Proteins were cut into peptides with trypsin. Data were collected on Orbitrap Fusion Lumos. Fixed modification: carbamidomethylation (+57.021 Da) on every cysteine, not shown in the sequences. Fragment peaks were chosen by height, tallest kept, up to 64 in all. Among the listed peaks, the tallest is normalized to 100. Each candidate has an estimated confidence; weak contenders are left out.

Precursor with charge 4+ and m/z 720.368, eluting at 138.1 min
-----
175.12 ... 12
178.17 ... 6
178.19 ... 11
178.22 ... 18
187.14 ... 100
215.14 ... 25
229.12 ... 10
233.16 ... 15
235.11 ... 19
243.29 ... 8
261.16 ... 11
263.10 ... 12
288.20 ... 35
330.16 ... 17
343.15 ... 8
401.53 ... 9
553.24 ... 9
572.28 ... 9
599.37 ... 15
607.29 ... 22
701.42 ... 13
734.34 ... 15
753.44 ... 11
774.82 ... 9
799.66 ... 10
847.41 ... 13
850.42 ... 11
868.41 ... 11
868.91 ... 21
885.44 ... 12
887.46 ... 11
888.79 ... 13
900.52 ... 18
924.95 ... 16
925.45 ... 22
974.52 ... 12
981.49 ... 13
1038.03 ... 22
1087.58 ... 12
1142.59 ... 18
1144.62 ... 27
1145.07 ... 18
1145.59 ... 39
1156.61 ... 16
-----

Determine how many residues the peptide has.
Peptide length = 25 residues.

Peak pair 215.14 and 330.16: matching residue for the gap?
The gap is 115.02, which matches aspartate (D), residue mass 115.03.

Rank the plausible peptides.
* TLDFIDVLLLSKDEDGKELSDEDIR - high, 99%

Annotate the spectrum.
175.12 is y1, 288.20 is y2, 734.34 is y6, 847.41 is y7, 868.41 is y15(2+), 924.95 is y16(2+), 981.49 is y17(2+), 1038.03 is y18(2+), 1087.58 is y19(2+), 1145.07 is y20(2+), 888.79 is y23(3+), 215.14 is b2, 330.16 is b3, 572.28 is y10-H2O(2+), 187.14 is a2, 229.12 is internal-LD, 233.16 is internal-FI-CO, 235.11 is internal-DF-CO, 261.16 is internal-FI, 263.10 is internal-DF, 868.91 is y15(2+) isotope, 925.45 is y16(2+) isotope

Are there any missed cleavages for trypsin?
n = 2; after K12 and K17.

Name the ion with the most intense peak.
m/z 187.14 is due to a2, that is, the first 2 residues (TL), charge 1+, minus CO.